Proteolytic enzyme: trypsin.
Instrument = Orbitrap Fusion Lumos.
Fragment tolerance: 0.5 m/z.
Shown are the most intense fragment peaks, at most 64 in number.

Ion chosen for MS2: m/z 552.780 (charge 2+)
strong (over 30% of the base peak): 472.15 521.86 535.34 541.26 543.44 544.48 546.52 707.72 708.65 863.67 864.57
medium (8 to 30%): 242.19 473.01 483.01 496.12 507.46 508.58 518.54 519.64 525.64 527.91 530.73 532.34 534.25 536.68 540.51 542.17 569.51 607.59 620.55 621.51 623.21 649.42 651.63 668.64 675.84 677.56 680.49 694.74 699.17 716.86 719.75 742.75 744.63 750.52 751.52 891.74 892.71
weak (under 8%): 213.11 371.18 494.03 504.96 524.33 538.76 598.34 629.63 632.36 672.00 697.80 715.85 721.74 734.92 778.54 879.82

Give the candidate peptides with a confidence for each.
IQIEMEWR
Chance of being right: 98%
Runners-up: none

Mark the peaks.
b2 242.19; precursor-H2O++ 543.44; b5-NH3 598.34; b6 744.63; y5 750.52; y5 isotope 751.52; y6 863.67

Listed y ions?
y5 and y6.

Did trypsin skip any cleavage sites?
Zero.

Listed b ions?
b2 and b6.